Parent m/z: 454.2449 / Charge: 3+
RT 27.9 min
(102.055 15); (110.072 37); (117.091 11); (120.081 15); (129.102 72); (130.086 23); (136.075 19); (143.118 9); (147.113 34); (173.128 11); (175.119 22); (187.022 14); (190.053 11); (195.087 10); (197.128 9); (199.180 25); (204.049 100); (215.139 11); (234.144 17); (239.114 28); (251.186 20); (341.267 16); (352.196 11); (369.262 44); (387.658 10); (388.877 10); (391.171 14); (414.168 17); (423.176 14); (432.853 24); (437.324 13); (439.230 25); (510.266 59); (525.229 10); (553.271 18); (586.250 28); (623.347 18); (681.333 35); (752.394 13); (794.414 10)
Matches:
* THLEKEIATYR, 0.99
Calculated monoisotopic mass: 1359.7147 Da
Precursor mass error: -1.3 ppm
Bond coverage: 7 of 10
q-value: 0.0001
Observed mass: 1359.713 Da
Order not fixed by the main ion series: T1-H2, E4-K5, T9-Y10
Matched peaks:
510.266: y4
110.072: immonium H
239.114: b2
439.230: y3
175.119: y1
136.075: immonium Y
623.347: y5
102.055: immonium E
752.394: y6
352.196: b3

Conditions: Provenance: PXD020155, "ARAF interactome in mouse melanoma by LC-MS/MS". Taxonomy: Mus musculus. Sample conditions: strain: NRAS-mutated mouse melanoma cells; material: cultured melanoma cells; medium: HAM F-12 with 10% fetal bovine serum; extract: anti-ARAF immunoprecipitation, on-bead tryptic digest. The enzyme used for digestion was trypsin. Fragmentation was carried out by HCD, with Q Exactive HF-X as the instrument.